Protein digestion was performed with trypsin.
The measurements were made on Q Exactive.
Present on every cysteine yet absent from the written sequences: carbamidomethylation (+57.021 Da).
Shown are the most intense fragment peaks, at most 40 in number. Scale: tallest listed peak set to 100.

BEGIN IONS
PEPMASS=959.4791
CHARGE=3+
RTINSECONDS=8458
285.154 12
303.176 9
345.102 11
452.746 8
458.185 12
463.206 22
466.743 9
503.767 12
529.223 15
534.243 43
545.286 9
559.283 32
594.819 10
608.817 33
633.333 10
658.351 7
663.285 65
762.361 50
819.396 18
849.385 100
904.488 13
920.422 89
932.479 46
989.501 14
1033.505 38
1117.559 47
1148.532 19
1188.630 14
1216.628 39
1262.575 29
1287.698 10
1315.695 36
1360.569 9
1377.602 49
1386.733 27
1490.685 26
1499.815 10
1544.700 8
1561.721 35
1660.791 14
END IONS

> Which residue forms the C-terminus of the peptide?
Arginine, R.

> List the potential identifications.
YAREIEGIGQVVALDNDLASVEACQR [firm, 99%]

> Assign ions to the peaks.
ion	m/z
y(2) +QR	303.18
y(3) +C	463.21
y(4) +A	534.24
y(5) +E	663.29
y(7) +SV	849.39
y(8) +A	920.42
y(9) +L	1033.51
y(10) +D	1148.53
y(11) +N	1262.58
y(12) +D	1377.60
y(13) +L	1490.69
y(14) +A	1561.72
y(15) +V	1660.79
b(5)	633.33
b(7) +EG	819.40
b(8) +I	932.48
b(8)^2	466.74
b(9) +G	989.50
b(10) +Q	1117.56
b(10)^2	559.28
b(11) +V	1216.63
b(11)^2	608.82
b(12) +V	1315.70
b(12)^2	658.35
b(13) +A	1386.73
b(14) +L	1499.82
y(12)-NH3	1360.57
y(14)-NH3	1544.70
a(8)	904.49
a(11)	1188.63
a(12)	1287.70
int. GQV	285.15
int. DND	345.10
int. LDND	458.19

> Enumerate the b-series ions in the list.
b5, b7, b8, b9, b10, b11, b12, b13 and b14.

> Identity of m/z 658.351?
The identity of the m/z 658.351 peak is b(12)^2: the first 12 residues (YAREIEGIGQVV), charge 2+.

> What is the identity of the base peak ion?
The ion observed at m/z 849.385 is y(7). It represents the last 7 residues (SVEACQR), charge 1+.

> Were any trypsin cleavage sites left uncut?
Missed after R3; count 1.